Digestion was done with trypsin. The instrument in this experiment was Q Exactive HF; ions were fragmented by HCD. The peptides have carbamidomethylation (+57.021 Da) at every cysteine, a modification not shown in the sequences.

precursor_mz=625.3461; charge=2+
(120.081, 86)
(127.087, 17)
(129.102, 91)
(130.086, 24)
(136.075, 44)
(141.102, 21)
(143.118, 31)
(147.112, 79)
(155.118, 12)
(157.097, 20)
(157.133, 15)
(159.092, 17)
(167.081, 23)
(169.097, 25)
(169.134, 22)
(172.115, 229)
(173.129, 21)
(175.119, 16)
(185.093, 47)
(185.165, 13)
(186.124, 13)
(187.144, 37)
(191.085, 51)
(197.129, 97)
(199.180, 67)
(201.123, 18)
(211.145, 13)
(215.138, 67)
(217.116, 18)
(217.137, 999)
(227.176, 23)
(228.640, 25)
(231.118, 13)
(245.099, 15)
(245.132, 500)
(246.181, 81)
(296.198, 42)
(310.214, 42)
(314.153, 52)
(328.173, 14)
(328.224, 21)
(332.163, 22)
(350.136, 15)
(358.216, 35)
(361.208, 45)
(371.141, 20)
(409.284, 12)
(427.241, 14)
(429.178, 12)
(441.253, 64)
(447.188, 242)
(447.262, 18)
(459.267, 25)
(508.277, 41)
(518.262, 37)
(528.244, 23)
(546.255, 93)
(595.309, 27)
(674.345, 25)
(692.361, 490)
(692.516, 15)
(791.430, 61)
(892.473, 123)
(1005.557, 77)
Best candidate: MLITVPSFDVK
Match confidence: 99%
Other possibilities: none found
Modifications: none
Elemental formula: C58H96N12O16S
Monoisotopic mass: 1248.6788 Da
Explained intensity: 82%
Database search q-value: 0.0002
Precursor neutral mass: 1248.678 Da
Residues the ladder does not order: M1-L2
Peak annotations: 120.081 immonium F; 129.102 y(1)-H2O; 130.086 y(1)-NH3; 147.112 y(1); 157.097 PS-CO internal; 167.081 PS-H2O internal; 169.134 VP-CO internal; 173.129 TV-CO internal; 185.093 PS internal; 187.144 IT-CO internal; 197.129 VP internal; 199.180 LI-CO internal; 201.123 TV internal; 215.138 IT internal; 217.137 a(2); 227.176 LI internal; 245.132 b(2); 246.181 y(2); 310.214 LIT-H2O internal; 328.224 LIT internal; 332.163 PSF internal; 350.136 SFD internal; 358.216 b(3); 361.208 y(3); 441.253 b(4)-H2O; 447.188 PSFD internal; 459.267 b(4); 508.277 y(4); 546.255 PSFDV internal; 595.309 y(5); 674.345 y(6)-H2O; 692.361 y(6); 791.430 y(7); 892.473 y(8); 1005.557 y(9)